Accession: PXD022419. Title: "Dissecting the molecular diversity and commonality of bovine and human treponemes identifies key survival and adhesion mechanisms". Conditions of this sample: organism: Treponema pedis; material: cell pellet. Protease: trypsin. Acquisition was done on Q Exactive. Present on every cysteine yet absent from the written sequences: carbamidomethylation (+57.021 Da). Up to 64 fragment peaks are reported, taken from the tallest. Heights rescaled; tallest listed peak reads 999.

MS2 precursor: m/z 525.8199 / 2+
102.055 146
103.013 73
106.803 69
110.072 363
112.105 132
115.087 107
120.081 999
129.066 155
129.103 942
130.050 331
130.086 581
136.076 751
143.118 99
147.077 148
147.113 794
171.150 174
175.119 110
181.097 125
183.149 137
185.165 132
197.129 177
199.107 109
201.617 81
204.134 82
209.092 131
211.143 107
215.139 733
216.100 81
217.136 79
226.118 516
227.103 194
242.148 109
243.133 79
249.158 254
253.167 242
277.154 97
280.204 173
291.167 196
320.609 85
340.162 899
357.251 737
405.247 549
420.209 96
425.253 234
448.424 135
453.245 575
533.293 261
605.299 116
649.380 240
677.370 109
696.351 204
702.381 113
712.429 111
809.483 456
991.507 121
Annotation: 129.066 [b2]; 129.103 [y1-H2O]; 130.086 [y1-NH3]; 147.113 [y1]; 242.148 [b3]; 340.162 [internal PQN]; 357.251 [y3]; 405.247 [y7^2]; 453.245 [internal IPQN]; 677.370 [b7-NH3]; 712.429 [y6]; 809.483 [y7]
Proposed peptide: AGIPQNIPLK
Certainty: 98%
Modifications: none
Molecular formula: C48H83N13O13
Theoretical neutral mass: 1049.6233 Da
Mass error: +1.8 ppm
Bonds covered: 5 of 9
Protein: phosphoserine phosphatase (TPE_2021, S5ZW00)
Measured neutral mass: 1049.625 Da